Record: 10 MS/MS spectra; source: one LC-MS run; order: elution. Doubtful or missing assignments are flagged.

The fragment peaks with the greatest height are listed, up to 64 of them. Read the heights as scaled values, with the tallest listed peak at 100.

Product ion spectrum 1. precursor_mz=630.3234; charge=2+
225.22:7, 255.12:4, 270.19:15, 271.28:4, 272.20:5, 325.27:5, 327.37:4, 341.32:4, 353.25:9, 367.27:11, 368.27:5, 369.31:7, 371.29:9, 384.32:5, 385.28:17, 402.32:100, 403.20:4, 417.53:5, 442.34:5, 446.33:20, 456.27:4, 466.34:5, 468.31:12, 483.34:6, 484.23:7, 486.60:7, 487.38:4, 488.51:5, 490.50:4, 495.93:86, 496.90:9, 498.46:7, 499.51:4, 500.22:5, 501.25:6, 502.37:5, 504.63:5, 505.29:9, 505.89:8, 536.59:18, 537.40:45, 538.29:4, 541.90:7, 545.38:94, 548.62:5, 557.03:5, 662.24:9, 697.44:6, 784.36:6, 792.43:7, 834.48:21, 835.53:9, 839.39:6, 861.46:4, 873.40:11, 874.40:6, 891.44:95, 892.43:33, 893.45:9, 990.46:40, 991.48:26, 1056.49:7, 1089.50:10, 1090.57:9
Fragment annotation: 891.44 -> y_8; 545.38 -> y_10^2+; 495.93 -> y_9^2+; 990.46 -> y_9; 892.43 -> y_8 iso1; 991.48 -> y_9 iso1; 834.48 -> y_7; 446.33 -> y_8^2+; 270.19 -> b_3; 468.31 -> y_4; 873.40 -> y_8-H2O; 367.27 -> y_3; 1089.50 -> y_10; 662.24 -> y_5; 835.53 -> y_7 iso1; 1056.49 -> b_10; 792.43 -> b_8; 369.31 -> b_4; 483.34 -> b_6; 341.32 -> a_4
Leading candidate: AVVVGGDH(+57.02)TYGK
P(correct): 0.70
Next best: nothing close

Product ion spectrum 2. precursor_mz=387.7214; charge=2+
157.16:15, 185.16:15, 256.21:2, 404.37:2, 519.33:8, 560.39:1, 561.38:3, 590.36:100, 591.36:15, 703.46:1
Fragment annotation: 590.36 -> y_6; 185.16 -> b_2; 591.36 -> y_6 iso1; 157.16 -> a_2; 519.33 -> y_5; 256.21 -> b_3; 703.46 -> y_7
Leading candidate: ALADSGLK
P(correct): 0.90
Next best: nothing close
Molecular formula: C33H59N9O12
Calculated monoisotopic mass: 773.4283 Da
Intensity explained: 96%
Cleavages seen: 3 of 7

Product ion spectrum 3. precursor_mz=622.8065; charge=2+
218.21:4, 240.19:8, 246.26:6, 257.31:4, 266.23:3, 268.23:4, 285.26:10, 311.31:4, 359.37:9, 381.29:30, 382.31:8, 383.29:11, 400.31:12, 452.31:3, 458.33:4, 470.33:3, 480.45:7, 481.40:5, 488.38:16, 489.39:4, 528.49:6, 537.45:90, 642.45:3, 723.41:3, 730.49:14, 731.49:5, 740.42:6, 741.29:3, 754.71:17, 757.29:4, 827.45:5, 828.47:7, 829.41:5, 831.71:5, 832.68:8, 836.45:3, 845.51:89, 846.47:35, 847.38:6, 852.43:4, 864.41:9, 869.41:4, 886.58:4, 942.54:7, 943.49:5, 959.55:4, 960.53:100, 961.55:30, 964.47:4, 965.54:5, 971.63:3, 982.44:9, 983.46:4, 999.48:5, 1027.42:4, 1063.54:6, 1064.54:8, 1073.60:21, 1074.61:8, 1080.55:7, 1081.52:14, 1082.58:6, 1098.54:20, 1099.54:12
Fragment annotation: 960.53 -> y_8; 537.45 -> y_9^2+; 845.51 -> y_7; 846.47 -> y_7 iso1; 961.55 -> y_8 iso1; 1073.60 -> y_9; 1098.54 -> b_10; 488.38 -> y_4; 1081.52 -> b_10-NH3; 730.49 -> y_6; 400.31 -> b_4; 1099.54 -> b_10 iso1; 383.29 -> b_4-NH3; 285.26 -> b_3; 359.37 -> y_3; 982.44 -> b_9-NH3; 1074.61 -> y_9 iso1; 942.54 -> y_8-H2O; 1080.55 -> b_10-H2O; 828.47 -> y_7-NH3; 1082.58 -> b_10-NH3 iso1; 246.26 -> y_2; 740.42 -> b_7-NH3; 731.49 -> y_6 iso1; 827.45 -> y_7-H2O; 999.48 -> b_9; 268.23 -> b_3-NH3; 489.39 -> y_4 iso1; 257.31 -> a_3; 869.41 -> b_8-NH3; 983.46 -> b_9-NH3 iso1; 757.29 -> b_7; 470.33 -> y_4-H2O; 741.29 -> b_7-NH3 iso1
Leading candidate: GNLDN(+0.98)NQELVK
P(correct): 0.75
Next best: GNLDNN(+0.98)QELVK (prob. 0.15); GNLDNNQ(+0.98)ELVK (prob. 0.05)
Too few site-determining ions to place the modification firmly.

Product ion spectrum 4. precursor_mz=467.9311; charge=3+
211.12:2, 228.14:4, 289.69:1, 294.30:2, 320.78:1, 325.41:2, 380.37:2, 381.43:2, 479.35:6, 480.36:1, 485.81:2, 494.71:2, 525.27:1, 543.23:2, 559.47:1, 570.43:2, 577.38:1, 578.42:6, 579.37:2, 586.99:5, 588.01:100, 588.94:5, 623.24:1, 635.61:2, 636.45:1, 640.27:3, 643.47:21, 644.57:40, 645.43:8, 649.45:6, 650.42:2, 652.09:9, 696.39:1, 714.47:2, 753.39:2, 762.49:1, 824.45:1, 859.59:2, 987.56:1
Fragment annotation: 588.01 -> y_10^2+; 652.09 -> y_11^2+; 649.45 -> y_5; 578.42 -> y_4; 479.35 -> y_3; 228.14 -> b_2; 640.27 -> b_6; 579.37 -> y_4 iso1; 753.39 -> b_7; 650.42 -> y_5 iso1; 494.71 -> y_8^2+; 211.12 -> b_2-NH3; 859.59 -> y_7; 543.23 -> b_5; 325.41 -> y_5^2+; 824.45 -> b_8; 480.36 -> y_3 iso1; 762.49 -> y_6
Leading candidate: VQGEEPLAVFK(+57.02)K
P(correct): 0.65
Next best: VQGEEPLAVFKK(+57.02) (prob. 0.05)
Too few site-determining ions to place the modification firmly.

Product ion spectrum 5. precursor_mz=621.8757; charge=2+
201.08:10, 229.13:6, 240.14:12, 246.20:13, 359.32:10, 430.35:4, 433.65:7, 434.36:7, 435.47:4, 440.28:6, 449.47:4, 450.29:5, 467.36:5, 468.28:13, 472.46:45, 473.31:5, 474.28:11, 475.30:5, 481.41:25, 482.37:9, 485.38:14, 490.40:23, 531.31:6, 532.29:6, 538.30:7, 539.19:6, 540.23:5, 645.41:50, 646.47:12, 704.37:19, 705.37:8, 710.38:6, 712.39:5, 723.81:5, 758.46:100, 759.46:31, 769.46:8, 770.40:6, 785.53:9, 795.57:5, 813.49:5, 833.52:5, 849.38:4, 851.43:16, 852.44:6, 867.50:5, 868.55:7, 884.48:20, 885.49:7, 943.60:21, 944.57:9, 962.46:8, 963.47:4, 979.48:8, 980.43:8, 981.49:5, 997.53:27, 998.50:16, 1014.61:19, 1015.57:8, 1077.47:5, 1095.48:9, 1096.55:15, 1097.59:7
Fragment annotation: 758.46 -> y_7; 645.41 -> y_6; 472.46 -> y_8^2+; 759.46 -> y_7 iso1; 997.53 -> b_9; 943.60 -> y_8; 884.48 -> b_8; 1014.61 -> y_9; 998.50 -> b_9 iso1; 1096.55 -> b_10; 485.38 -> b_4; 246.20 -> y_2; 468.28 -> b_4-NH3; 646.47 -> y_6 iso1; 201.08 -> a_2; 359.32 -> y_3; 944.57 -> y_8 iso1; 979.48 -> b_9-H2O; 1015.57 -> y_9 iso1; 1097.59 -> b_10 iso1; 885.49 -> b_8 iso1; 531.31 -> y_5; 867.50 -> b_8-NH3; 712.39 -> b_6; 795.57 -> b_7-H2O; 813.49 -> b_7; 467.36 -> b_4-H2O; 430.35 -> y_4
Leading candidate: DIAK(+57.02)INTAIVK
P(correct): 0.90
Next best: nothing close
Molecular formula: C55H99N15O17
Calculated monoisotopic mass: 1241.7343 Da
Intensity explained: 63%
Cleavages seen: 9 of 10
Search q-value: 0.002

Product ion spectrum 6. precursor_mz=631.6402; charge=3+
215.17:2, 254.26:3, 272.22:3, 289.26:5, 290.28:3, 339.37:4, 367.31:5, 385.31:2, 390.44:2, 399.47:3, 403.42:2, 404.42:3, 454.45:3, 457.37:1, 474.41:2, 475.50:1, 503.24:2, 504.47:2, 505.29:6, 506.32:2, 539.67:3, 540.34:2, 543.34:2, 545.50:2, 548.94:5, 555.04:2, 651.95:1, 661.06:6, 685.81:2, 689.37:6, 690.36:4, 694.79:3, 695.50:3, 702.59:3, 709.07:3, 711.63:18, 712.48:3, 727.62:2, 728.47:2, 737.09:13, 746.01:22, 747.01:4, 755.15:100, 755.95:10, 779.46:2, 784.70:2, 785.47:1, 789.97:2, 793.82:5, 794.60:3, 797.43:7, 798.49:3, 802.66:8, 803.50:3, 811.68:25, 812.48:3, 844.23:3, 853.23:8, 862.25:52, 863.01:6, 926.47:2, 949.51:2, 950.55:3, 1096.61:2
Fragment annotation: 755.15 -> y_12^2+; 862.25 -> y_14^2+; 811.68 -> y_13^2+; 711.63 -> y_11^2+; 802.66 -> y_13-H2O^2+ or b_14^2+; 797.43 -> y_6; 505.29 -> y_4; 661.06 -> y_10^2+; 289.26 -> y_2; 548.94 -> b_10^2+; 367.31 -> b_4-H2O; 254.26 -> b_3-H2O; 798.49 -> y_6 iso1; 404.42 -> y_3; 385.31 -> b_4; 779.46 -> y_6-H2O; 506.32 -> y_4 iso1; 1096.61 -> b_10
Leading candidate: GITISTTH(+57.02)VEYETDNR
P(correct): 0.75
Next best: nothing close

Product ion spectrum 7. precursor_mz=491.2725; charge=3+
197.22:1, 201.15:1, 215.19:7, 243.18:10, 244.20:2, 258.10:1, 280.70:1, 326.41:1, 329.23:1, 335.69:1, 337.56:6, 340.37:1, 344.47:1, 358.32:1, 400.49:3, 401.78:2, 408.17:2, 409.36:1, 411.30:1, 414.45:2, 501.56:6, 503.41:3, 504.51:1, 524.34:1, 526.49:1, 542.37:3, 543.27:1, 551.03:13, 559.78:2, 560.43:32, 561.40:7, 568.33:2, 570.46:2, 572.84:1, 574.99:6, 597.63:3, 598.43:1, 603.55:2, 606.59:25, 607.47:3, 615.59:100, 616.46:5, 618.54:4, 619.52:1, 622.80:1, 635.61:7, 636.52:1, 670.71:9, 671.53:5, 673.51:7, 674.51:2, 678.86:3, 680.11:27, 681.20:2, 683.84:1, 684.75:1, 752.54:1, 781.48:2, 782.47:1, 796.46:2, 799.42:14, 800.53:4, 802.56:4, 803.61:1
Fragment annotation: 615.59 -> y_11^2+; 560.43 -> y_5; 680.11 -> y_12^2+; 606.59 -> y_11-H2O^2+; 799.42 -> b_7; 551.03 -> y_10^2+; 243.18 -> b_2; 215.19 -> a_2; 561.40 -> y_5 iso1; 673.51 -> y_6; 337.56 -> y_6^2+; 501.56 -> y_9^2+; 800.53 -> b_7 iso1; 802.56 -> y_7; 503.41 -> y_4; 400.49 -> b_7^2+; 674.51 -> y_6 iso1; 504.51 -> y_4 iso1; 803.61 -> y_7 iso1
Leading candidate: LEEVAQELGQ(+0.98)KVK
P(correct): 0.95
Next best: nothing close
Molecular formula: C64H110N16O23
Calculated monoisotopic mass: 1470.7930 Da
Intensity explained: 74%
Cleavages seen: 8 of 12
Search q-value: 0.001

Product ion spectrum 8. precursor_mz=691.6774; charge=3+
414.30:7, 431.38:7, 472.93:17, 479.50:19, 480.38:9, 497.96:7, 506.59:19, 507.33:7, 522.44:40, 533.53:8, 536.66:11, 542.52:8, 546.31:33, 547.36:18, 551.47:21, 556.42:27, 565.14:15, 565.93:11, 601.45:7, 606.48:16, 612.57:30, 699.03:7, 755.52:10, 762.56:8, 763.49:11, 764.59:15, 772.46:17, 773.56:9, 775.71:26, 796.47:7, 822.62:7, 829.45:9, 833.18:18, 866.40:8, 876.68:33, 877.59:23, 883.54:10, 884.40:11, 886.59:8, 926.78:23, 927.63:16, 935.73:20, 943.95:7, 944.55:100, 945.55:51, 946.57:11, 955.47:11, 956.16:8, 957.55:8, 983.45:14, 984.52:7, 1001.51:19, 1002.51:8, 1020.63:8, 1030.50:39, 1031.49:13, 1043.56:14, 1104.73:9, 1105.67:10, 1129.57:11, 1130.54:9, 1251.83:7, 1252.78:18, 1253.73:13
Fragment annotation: 944.55 -> y_9; 945.55 -> y_9 iso1; 522.44 -> y_10^2+; 1030.50 -> b_10; 546.31 -> y_5; 556.42 -> b_11-H2O^2+; 935.73 -> b_18^2+; 472.93 -> y_9^2+; 772.46 -> y_7; 764.59 -> b_15^2+; 1043.56 -> y_10; 1031.49 -> b_10 iso1; 1129.57 -> b_11; 755.52 -> b_15-H2O^2+ or y_7-NH3; 883.54 -> b_9; 1130.54 -> b_11 iso1; 829.45 -> y_8; 773.56 -> y_7 iso1; 866.40 -> b_9-NH3; 431.38 -> y_4; 796.47 -> b_8; 699.03 -> b_14-H2O^2+; 414.30 -> y_4-NH3
Leading candidate: KYGTSDSGSFVN(+0.98)GLLDQVGK
P(correct): 0.90
Next best: nothing close
Molecular formula: C90H141N23O33
Calculated monoisotopic mass: 2072.0062 Da
Intensity explained: 47%
Cleavages seen: 9 of 19
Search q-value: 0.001

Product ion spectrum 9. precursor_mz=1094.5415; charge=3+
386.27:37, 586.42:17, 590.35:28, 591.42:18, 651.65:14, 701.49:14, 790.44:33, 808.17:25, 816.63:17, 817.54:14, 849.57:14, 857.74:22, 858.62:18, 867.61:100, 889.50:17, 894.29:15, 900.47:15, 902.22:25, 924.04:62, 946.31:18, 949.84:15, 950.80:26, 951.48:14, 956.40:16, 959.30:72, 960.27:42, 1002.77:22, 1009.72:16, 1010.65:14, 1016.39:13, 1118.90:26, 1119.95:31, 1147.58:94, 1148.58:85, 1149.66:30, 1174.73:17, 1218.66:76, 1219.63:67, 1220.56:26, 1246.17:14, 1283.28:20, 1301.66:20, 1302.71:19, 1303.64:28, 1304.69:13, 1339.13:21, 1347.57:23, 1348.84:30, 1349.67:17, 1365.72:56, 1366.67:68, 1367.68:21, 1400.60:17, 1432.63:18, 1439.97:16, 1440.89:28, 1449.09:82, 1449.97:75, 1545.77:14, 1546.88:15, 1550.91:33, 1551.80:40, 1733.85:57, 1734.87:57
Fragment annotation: 1147.58 -> y_11; 1148.58 -> y_11 iso1; 1449.09 -> b_26^2+; 1218.66 -> y_12; 959.30 -> b_17^2+; 1219.63 -> y_12 iso1; 1365.72 -> y_13; 386.27 -> y_4; 1550.91 -> y_15; 1119.95 -> y_21^2+; 1348.84 -> b_24^2+; 590.35 -> b_5; 1118.90 -> b_20^2+; 1301.66 -> b_11; 1302.71 -> b_11 iso1; 1432.63 -> b_12; 586.42 -> y_6; 1439.97 -> b_26-H2O^2+; 1546.88 -> b_13 iso1; 701.49 -> y_7; 651.65 -> b_11^2+; 1545.77 -> b_13
Leading candidate: PELHIPENIEEMLSVNAFATPTFDAEPAAK
P(correct): 0.99
Next best: nothing close
Molecular formula: C147H225N35O48S
Calculated monoisotopic mass: 3280.5962 Da
Intensity explained: 43%
Cleavages seen: 13 of 29
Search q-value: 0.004

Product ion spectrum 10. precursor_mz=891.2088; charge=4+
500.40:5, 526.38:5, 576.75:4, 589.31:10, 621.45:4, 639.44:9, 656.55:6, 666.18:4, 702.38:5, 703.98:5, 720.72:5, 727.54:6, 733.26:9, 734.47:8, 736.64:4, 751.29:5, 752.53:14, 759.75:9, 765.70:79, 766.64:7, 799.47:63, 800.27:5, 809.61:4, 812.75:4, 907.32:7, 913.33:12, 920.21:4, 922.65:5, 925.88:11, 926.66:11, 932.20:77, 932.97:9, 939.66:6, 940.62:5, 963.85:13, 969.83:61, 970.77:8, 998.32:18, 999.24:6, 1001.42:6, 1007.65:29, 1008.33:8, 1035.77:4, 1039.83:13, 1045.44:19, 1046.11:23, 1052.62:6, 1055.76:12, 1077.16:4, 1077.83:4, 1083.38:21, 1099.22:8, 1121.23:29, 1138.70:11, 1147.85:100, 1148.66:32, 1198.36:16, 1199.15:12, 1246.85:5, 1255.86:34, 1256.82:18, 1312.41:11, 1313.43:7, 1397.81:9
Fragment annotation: 1147.85 -> y_21^2+; 765.70 -> y_21^3+; 932.20 -> y_26^3+; 799.47 -> y_22^3+; 969.83 -> y_17^2+ or y_27^3+; 1255.86 -> y_23^2+; 1045.44 -> y_29^3+; 998.32 -> y_18^2+; 1198.36 -> y_22^2+; 752.53 -> b_7-NH3; 1055.76 -> y_19^2+; 1138.70 -> y_21-H2O^2+; 589.31 -> y_5; 733.26 -> y_20^3+; 639.44 -> b_6-NH3; 1099.22 -> y_20^2+; 656.55 -> b_6; 939.66 -> b_9; 1052.62 -> b_10; 526.38 -> b_5-NH3; 702.38 -> y_6
Leading candidate: TTLLNLLGLIDTPSN(+0.98)GHLEFAGEDVTHLPESEK
P(correct): 0.65
Next best: nothing close

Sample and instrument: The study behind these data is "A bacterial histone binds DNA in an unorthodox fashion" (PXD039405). Conditions of this sample: organism: Bdellovibrio bacteriovorus; material: cells; extract: sucrose gradient top fraction (soluble cytosolic proteins); method: LTQ Orbitrap Velos, CID, 120 min stepped gradient. The sample was digested using trypsin. Fragmentation was carried out by CID. The fragment scans are low resolution (about ±0.5 m/z).